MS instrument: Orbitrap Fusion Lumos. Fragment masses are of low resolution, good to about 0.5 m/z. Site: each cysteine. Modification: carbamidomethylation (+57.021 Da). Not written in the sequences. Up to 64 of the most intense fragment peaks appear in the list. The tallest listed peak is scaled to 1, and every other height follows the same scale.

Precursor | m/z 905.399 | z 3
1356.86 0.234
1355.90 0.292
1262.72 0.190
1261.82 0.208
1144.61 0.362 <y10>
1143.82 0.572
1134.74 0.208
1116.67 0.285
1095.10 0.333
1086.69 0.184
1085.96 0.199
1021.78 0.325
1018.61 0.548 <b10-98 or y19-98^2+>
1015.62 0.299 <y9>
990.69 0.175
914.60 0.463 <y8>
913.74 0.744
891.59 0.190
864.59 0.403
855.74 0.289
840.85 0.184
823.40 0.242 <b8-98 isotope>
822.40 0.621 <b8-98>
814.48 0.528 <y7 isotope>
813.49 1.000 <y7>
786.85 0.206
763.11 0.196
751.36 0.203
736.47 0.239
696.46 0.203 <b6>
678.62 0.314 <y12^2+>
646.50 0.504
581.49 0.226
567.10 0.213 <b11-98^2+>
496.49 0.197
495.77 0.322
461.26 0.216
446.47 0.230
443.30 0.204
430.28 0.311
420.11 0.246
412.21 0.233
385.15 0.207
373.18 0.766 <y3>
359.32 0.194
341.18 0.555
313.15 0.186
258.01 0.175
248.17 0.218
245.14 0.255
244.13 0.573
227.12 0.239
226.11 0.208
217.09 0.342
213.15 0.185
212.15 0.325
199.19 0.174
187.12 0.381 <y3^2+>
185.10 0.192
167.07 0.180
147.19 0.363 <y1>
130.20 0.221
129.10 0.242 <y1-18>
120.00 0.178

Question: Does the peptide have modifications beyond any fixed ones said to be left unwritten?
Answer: Yes, it carries phosphorylation on S8.

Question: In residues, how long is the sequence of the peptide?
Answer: Residues: 24.

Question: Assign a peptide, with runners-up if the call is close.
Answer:
  VTNHEDGS(ph)PVNEPNETTPLTEPEK | 0.95

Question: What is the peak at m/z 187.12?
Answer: That's y3^2+ at m/z 187.12, in other words the last 3 residues (PEK), charge 2+.

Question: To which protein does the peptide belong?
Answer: Neural cell adhesion molecule 2 (NCAM2, O15394), residues 779 to 802.

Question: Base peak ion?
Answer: mz=813.49; ion=y7; description=the last 7 residues (PLTEPEK), charge 1+